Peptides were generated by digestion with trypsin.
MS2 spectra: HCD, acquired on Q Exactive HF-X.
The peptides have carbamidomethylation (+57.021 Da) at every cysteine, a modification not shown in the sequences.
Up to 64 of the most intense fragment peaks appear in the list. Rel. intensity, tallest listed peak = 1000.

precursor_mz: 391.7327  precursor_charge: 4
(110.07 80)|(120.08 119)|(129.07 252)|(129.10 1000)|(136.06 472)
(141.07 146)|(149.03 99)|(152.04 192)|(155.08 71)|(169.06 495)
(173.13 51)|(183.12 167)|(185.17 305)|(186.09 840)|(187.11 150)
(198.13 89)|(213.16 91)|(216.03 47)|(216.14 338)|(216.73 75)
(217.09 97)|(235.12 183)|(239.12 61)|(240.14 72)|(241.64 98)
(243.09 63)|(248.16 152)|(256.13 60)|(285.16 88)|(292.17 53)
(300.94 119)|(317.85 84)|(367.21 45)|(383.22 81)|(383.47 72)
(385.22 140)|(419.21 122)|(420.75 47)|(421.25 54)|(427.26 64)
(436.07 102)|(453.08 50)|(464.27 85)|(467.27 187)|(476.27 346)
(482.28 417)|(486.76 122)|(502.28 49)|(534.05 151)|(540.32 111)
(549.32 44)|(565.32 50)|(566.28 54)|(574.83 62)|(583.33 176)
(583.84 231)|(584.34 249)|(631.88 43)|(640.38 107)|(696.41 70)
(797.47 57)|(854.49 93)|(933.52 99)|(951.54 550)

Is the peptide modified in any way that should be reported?
No modifications to list.

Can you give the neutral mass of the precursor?
M = (m/z − 1.00728) × 4 = 1562.902 Da.

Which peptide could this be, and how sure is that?
GQVLSKPGTITPHTK - 99%

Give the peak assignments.
- y1-H2O, 129.10
- b2, 186.09
- y9, 951.54
- b2-NH3, 169.06
- y4, 482.28
- y9++, 476.27
- SK internal, 216.14
- VL-CO internal, 185.17
- y11++ 13C, 584.34
- y11++, 583.84
- b5-H2O, 467.27
- PH internal, 235.12
- y5, 583.33
- y2, 248.16
- y3, 385.22
- y10++, 540.32
- y12++, 640.38
- y9-H2O, 933.52
- y4++, 241.64
- y8, 854.49
- VL internal, 213.16
- SK-H2O internal, 198.13
- b3, 285.16
- y4-H2O, 464.27
- y9+++, 317.85
- imm H, 110.07
- PG internal, 155.08
- y6, 696.41
- y12+++, 427.26
- y11-H2O++, 574.83
- HT internal, 239.12
- PGT internal, 256.13
- y7, 797.47
- y5++, 292.17
- y5-H2O, 565.32
- y3-H2O, 367.21

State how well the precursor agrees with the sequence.
We calculate m/z 391.7268, so the error is +15.1 ppm.

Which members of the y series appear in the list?
y2, y3, y4, y5, y6, y7, y8, y9, y10, y11 and y12.

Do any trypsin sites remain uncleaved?
None.

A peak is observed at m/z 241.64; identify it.
What appears at m/z 241.64 is y4++, namely the last 4 residues (PHTK), charge 2+.